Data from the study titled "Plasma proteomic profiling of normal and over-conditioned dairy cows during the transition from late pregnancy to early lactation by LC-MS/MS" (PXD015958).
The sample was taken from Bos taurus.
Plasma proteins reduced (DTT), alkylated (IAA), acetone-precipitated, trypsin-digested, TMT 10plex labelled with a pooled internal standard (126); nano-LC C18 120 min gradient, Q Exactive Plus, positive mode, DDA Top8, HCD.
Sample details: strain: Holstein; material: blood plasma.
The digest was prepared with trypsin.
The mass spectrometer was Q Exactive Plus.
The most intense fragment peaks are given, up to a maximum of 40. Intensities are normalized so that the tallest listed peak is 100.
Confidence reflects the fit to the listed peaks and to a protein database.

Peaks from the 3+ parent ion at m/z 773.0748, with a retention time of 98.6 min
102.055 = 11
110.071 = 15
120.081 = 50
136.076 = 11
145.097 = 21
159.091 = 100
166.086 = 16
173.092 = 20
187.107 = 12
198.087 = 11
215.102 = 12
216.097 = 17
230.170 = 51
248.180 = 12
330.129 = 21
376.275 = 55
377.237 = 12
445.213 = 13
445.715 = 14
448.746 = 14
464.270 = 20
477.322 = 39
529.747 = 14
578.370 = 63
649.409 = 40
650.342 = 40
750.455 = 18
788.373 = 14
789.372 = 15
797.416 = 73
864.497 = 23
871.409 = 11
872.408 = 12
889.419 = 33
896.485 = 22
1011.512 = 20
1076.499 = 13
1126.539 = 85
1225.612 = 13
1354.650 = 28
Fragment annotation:
mz,ion
376.275,y1
477.322,y2
578.370,y3
649.409,y4
750.455,y5
864.497,y6
377.237,b1
464.270,b2
797.416,b4
896.485,b5
1011.512,b6
1126.539,b7
1225.612,b8
1354.650,b9
145.097,internal TA-CO
173.092,internal TA
187.107,internal VD-CO
198.087,internal NT-H2O
215.102,internal VD
216.097,internal NT
330.129,internal VDD
102.055,imm. E
120.081,imm. F
159.091,imm. W
230.170,whole tag
First choice: (tmt)-FSWFVDDVEVNTATTK(tmt) (99%)
PTMs: a TMT 6/10/11-plex tag on the N-terminus and a TMT 6/10/11-plex tag on K16 | Mass error: -0.8 ppm | Intensity explained: 77% | Bonds covered: 14 of 15 | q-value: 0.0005 | Source protein: Ig-like domain-containing protein (A0A3Q1M3L6) | Protein positions: 181-196 | Taxon: Bos taurus | Observed mass: 2316.203 Da